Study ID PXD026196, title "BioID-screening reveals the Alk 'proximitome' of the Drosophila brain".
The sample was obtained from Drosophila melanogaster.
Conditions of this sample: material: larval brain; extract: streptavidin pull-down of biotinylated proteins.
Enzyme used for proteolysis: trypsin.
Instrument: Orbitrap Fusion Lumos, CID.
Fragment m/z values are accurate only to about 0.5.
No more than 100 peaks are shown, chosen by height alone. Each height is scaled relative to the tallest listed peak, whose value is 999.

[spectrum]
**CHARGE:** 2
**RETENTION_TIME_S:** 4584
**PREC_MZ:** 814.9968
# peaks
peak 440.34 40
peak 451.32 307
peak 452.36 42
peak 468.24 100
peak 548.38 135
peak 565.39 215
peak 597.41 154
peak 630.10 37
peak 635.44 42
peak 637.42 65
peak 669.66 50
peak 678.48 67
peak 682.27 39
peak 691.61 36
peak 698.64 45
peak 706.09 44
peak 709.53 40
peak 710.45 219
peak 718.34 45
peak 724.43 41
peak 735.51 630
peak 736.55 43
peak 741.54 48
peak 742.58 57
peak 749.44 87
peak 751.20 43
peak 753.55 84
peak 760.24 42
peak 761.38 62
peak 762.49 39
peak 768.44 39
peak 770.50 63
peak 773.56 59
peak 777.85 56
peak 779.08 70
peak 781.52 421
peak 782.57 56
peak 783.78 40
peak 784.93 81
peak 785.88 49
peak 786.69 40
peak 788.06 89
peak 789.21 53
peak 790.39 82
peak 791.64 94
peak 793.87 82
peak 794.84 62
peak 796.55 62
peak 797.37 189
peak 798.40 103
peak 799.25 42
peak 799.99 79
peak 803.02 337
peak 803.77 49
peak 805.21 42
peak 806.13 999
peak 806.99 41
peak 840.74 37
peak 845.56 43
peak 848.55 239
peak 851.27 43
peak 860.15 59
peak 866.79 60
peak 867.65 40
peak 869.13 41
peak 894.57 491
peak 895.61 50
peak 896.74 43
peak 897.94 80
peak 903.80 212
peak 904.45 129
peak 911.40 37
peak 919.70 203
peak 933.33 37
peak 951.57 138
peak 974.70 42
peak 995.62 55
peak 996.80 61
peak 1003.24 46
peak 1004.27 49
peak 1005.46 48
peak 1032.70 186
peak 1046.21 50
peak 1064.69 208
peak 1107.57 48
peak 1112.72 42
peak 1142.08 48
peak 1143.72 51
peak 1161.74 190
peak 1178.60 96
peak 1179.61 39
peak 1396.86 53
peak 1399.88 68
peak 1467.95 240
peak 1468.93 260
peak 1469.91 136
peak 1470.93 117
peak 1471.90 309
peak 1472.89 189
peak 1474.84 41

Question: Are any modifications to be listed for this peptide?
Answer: Yes. Mods: a TMTpro tag on the N-terminus and a TMTpro tag on K9.

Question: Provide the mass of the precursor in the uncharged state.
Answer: 1627.979 Da = 2 × (m/z − 1.00728).

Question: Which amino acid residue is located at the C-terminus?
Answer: That is lysine (K).

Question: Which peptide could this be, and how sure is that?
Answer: [TMTpro]-YELAIGLNK[TMTpro]
Probability: 99%

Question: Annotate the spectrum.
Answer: a1 at 440.34 | y1 at 451.32 | y1 13C at 452.36 | b1 at 468.24 | y2-NH3 at 548.38 | y2 at 565.39 | b2 at 597.41 | y3 at 678.48 | b3 at 710.45 | y4 at 735.51 | y4 13C at 736.55 | b4 at 781.52 | b4 13C at 782.57 | p-H2O²⁺ at 806.13 | y5 at 848.55 | b5 at 894.57 | b5 13C at 895.61 | y6 at 919.70 | b6 at 951.57 | y7 at 1032.70 | b7 at 1064.69 | y8-H2O at 1143.72 | y8 at 1161.74 | b8 at 1178.60 | b8 13C at 1179.61

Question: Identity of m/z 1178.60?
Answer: The peak at m/z 1178.60 belongs to b8, i.e. the first 8 residues (YELAIGLN), charge 1+.